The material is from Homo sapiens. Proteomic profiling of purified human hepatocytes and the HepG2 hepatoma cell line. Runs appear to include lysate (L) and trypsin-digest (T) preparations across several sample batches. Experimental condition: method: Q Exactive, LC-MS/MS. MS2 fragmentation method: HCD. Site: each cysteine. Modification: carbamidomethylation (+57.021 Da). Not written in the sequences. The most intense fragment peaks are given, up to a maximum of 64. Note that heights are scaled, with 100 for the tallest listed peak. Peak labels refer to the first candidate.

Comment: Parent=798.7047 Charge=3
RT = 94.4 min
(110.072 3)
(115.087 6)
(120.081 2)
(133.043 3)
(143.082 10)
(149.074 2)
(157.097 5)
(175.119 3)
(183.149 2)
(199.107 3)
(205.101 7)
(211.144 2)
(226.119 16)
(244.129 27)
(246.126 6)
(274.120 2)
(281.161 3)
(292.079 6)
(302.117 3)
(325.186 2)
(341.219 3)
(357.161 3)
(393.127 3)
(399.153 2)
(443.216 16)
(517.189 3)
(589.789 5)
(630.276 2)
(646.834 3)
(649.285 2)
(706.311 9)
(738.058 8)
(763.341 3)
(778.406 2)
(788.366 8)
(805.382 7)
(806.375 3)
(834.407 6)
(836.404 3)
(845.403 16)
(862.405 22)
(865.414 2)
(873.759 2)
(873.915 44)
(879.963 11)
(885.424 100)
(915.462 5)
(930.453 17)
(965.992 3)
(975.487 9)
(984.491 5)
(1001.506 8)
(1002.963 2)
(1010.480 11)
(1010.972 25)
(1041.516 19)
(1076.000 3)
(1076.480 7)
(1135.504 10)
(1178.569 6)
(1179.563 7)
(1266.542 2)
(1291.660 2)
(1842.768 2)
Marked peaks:
110.07	H immonium
115.09	a2
133.04	C(cam) immonium
143.08	b2
157.10	GV internal
175.12	y1
226.12	b3-H2O
244.13	b3
246.13	CI-CO internal
274.12	CI internal
292.08	MC internal
357.16	b4-H2O
393.13	TMC internal
399.15	PEGD internal
443.22	y8^2
517.19	b5-H2O
589.79	y11^2
630.28	b6-H2O
788.37	y7
836.40	y16-H2O^2
845.40	y16^2
865.41	y17-NH3^2
873.92	y17^2
885.42	y8
930.45	y18^2
984.49	y9
1010.48	y19^2
1041.52	y10
1076.00	y20^2
1178.57	y11
1179.56	y11 M+1
1291.66	y12
Peptide call: AATMCIGPEGDLHGVPPGECAVR
Match confidence: 99%
Mods: only the fixed ones
Chemical formula: C99H160N30O33S3
Theoretical neutral mass: 2393.0926 Da
Share of listed intensity explained: 67%
Cleavages seen: 13 of 22
Protein's organism: Homo sapiens
Neutral mass: 2393.092 Da